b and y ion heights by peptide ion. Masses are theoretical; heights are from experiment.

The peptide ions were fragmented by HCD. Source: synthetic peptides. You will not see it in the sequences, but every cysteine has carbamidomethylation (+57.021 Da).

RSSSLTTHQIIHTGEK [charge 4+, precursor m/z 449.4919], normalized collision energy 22
147.113, 20 = y1
286.145, 17 = y5++
316.672, 6 = b6++
333.177, 4 = y3
354.861, 7 = y9+++
388.544, 16 = y10+++
418.204, 46 = b4
422.226, 24 = y11+++
434.225, 41 = y4
435.725, 15 = b8++
454.581, 56 = b12+++
459.921, 4 = y12+++
463.259, 14 = y8++
488.264, 14 = b13+++
499.754, 26 = b9++
531.289, 40 = b5
531.788, 61 = y9++
550.285, 100 = b15+++
556.296, 88 = b10++
571.283, 25 = y5
582.312, 52 = y10++
612.838, 24 = b11++
632.336, 6 = b6
632.836, 64 = y11++
733.384, 12 = b7
925.510, 4 = y8

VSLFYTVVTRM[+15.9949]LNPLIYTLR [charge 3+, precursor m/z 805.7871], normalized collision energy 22
187.108, 17 = b2
300.192, 17 = b3
438.271, 39 = y7++
447.260, 15 = b4
495.293, 7 = y8++
552.314, 22 = y4
583.832, 6 = b10++
610.324, 14 = b5
657.350, 23 = b11++
665.398, 17 = y5
703.403, 19 = y11++
711.371, 12 = b6
713.892, 11 = b12++
753.927, 30 = y12++
770.913, 56 = b13++
803.461, 66 = y13++
810.440, 12 = b7
852.995, 41 = y14++
875.535, 89 = y7
903.519, 64 = y15++
985.051, 100 = y16++
989.578, 25 = y8
1058.585, 65 = y17++
1115.127, 22 = y18++
1158.643, 13 = y19++
1249.697, 6 = y10
1540.819, 12 = b13

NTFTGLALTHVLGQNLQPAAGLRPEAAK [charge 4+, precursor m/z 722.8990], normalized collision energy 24
147.113, 3 = y1
216.098, 19 = b2
289.187, 1 = y3
363.166, 8 = b3
464.214, 14 = b4
521.235, 2 = b5
528.777, 3 = b10++
540.812, 23 = y11++
540.965, 2 = y16+++
578.311, 6 = b11++
578.660, 3 = y17+++
604.841, 11 = y12++
634.854, 4 = b12++
657.369, 10 = y19+++
661.383, 7 = y13++
663.364, 2 = b13++
691.052, 8 = y20+++
705.357, 10 = b7
718.404, 100 = y14++
727.394, 3 = b14++
728.746, 16 = y21+++
752.425, 36 = y22+++
782.434, 5 = y15++
784.415, 4 = b15++
790.120, 13 = y23+++
809.127, 65 = y24+++
810.944, 30 = y16++
818.441, 2 = b8
840.957, 2 = b16++
842.810, 56 = y25+++
867.470, 11 = b25+++
867.487, 11 = y17++
891.833, 18 = y26+++
917.021, 3 = y18++
1080.616, 10 = y11
1155.616, 3 = b11
1268.700, 2 = b12